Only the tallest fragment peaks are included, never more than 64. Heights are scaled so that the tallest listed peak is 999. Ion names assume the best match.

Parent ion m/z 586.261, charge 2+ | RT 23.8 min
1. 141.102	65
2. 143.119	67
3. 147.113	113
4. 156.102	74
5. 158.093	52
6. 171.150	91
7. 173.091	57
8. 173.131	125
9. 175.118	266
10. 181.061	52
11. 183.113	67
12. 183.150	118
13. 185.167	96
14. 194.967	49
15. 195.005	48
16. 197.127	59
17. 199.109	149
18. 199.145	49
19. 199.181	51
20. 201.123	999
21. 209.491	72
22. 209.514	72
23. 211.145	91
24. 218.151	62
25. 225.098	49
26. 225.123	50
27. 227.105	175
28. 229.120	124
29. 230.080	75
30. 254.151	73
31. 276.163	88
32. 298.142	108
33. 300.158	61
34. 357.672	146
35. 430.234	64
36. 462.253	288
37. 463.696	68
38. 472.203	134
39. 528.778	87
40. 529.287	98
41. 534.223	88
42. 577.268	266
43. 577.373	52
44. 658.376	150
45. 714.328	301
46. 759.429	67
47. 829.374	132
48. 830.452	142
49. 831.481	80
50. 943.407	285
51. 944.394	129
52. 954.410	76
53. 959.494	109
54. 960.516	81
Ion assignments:
175.118,y_1
276.163,y_2
462.253,y_3
577.268,y_4
714.328,y_5
357.672,y_5++
829.374,y_6
943.407,y_7
472.203,y_7++
229.120,b_2
158.093,y_1-NH3
463.696,y_7-NH3++
201.123,a_2
Top candidate: DINDHDWTR
How sure: almost certain
Modifications: none
Formula: C49H70N16O18
Theoretical neutral mass: 1170.5054 Da
From protein: Semenogelin-2 (SEMG2, Q02383)
Observed mass: 1170.507 Da
Residues the ladder does not order: D1-I2

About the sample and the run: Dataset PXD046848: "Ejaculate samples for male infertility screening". Derived from Homo sapiens. The study compares the proteome of whole ejaculate with the proteomes of seminal plasma and spermatozoa separated from the same ejaculate. The aim is to judge whether ejaculate can serve as a simple specimen for protein markers of male fertility. Semen came from three healthy normozoospermic fertile donors; each fraction was measured by label-free shotgun proteomics with technical replicate injections. Experimental condition: material: whole ejaculate; clinical group: healthy normozoospermic fertile. Protease for the digest: trypsin. Spectra were acquired on Q Exactive HF.